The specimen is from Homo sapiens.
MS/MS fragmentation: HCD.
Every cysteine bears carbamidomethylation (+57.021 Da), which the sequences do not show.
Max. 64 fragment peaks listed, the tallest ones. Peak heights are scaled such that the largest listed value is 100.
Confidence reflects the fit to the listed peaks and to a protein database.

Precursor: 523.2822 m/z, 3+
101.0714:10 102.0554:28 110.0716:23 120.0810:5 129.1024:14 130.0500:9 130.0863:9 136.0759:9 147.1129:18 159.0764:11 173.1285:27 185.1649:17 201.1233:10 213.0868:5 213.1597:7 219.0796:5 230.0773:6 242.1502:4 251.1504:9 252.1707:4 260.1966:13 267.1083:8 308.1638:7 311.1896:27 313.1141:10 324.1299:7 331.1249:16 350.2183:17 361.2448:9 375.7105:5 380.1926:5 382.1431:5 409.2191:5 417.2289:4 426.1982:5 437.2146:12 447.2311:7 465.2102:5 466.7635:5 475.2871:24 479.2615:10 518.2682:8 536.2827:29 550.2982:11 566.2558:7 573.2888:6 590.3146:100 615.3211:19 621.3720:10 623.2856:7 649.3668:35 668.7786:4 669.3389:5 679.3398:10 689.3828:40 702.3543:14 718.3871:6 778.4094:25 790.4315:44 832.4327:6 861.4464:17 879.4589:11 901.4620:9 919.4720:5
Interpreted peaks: {"147.1129": "y1 +K", "260.1966": "y2 +L", "361.2448": "y3 +T", "475.2871": "y4 +N", "590.3146": "y5 +D", "689.3828": "y6 +V", "790.4315": "y7 +T", "919.4720": "y8 +E", "213.1597": "b2 +VL", "350.2183": "b3 +H", "479.2615": "b4 +E", "536.2827": "b5 +G", "649.3668": "b6 +L", "778.4094": "b7 +E", "879.4589": "b8 +T", "129.1024": "y1-18", "130.0863": "y1-17", "573.2888": "y5-17", "901.4620": "y8-18", "669.3389": "y12-18^2", "518.2682": "b5-18", "861.4464": "b8-18", "185.1649": "a2", "621.3720": "a6", "173.1285": "int. TV-28", "201.1233": "int. TV", "230.0773": "int. DN", "251.1504": "int. LH", "267.1083": "int. HE", "313.1141": "int. DNT-18", "324.1299": "int. HEG", "331.1249": "int. DNT", "380.1926": "int. LHE", "437.2146": "int. LHEG", "102.0554": "imm. E", "110.0716": "imm. H"}
Candidate peptides: {"VLHEGLETVDNTLK": 0.99}
Modifications: none
Formula: C68H114N18O24
Matched intensity: 74%
Backbone bonds with an ion: 12 of 13
Precursor neutral mass: 1566.825 Da
Stretches of unproven order: V1-L2